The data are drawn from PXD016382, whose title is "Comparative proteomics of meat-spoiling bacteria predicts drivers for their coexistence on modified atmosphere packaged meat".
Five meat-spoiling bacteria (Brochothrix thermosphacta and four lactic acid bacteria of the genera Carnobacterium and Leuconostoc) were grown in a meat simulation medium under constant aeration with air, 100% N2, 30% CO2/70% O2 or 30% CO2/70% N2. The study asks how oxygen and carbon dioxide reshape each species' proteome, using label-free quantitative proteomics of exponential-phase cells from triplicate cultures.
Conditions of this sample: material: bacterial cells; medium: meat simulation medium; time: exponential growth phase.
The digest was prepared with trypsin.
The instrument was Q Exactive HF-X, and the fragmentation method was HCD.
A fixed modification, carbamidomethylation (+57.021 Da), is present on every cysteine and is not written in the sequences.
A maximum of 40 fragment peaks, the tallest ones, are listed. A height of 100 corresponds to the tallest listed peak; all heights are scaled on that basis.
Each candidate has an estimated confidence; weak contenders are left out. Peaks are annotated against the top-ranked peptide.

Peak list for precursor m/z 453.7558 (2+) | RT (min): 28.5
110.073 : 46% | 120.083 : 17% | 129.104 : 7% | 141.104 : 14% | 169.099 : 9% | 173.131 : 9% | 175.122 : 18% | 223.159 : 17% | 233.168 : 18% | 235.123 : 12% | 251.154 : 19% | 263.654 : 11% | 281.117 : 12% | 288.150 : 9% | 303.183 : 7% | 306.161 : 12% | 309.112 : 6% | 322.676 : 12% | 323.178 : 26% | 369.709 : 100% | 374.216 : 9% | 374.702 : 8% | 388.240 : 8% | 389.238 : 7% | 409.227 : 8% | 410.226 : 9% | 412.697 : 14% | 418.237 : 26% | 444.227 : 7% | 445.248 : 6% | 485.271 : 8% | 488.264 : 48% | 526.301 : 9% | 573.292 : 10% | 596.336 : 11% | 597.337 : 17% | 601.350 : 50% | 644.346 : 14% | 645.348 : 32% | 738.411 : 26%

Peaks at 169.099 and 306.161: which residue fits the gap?
The peaks are 137.062 apart, matching histidine (H) with residue mass 137.059.

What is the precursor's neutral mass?
Multiplying (m/z − 1.00728) by 2 gives a neutral mass of 905.497 Da.

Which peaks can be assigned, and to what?
175.122 [y1] | 303.183 [y3] | 374.216 [y4] | 488.264 [y5] | 601.350 [y6] | 738.411 [y7] | 369.709 [y7++] | 418.237 [y8++] | 169.099 [b2] | 306.161 [b3] | 288.150 [b3-H2O] | 141.104 [a2] | 223.159 [internal HL-CO] | 235.123 [internal PH] | 251.154 [internal HL] | 110.073 [immonium H]

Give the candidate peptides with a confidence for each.
APHLNAAGR
Confidence: 0.99

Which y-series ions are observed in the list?
y1, y3, y4, y5, y6, y7 and y8.

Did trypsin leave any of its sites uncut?
Missed cleavages: none.

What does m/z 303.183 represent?
m/z 303.183 is due to y3, that is, the last 3 residues (AGR), charge 1+.

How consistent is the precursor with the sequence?
A theoretical m/z of 453.7489 puts the error at +15.3 ppm.